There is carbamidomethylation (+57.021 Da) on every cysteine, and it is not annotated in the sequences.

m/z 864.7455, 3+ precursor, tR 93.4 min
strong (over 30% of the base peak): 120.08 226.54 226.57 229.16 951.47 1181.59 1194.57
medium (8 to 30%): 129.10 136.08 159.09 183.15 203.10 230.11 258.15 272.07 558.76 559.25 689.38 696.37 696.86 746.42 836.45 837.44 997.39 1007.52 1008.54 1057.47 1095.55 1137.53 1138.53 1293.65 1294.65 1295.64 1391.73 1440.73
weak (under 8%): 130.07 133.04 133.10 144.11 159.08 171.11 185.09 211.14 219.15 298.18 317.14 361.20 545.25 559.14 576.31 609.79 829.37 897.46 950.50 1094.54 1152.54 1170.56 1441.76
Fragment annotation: 120.08 immonium F; 159.09 immonium W; 185.09 b2-H2O; 203.10 b2; 361.20 y2; 689.38 y5; 836.45 y6; 951.47 y7; 1137.53 y8; 1138.53 y8 isotope; 1152.54 b10; 1194.57 y9; 1293.65 y10; 1294.65 y10 isotope; 1440.73 y11
Sequence: TTTEM[Oxidation]KQQSTFVGWDFTNIWR
Confidence: 90%
Molecular formula: C116H170N30O36S
Matched intensity: 34%
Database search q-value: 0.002
Protein's organism: Fervidobacterium changbaicum
Measured neutral mass: 2591.215 Da
Order taken from the database: T3-T10, T17-I19, W20-R21

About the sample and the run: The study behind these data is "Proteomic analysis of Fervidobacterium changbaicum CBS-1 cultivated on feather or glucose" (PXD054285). organism=Fervidobacterium changbaicum. The sample: strain: CBS-1; genome: CP026721. Protein cleavage by trypsin. Which instrument? Orbitrap Exploris 480.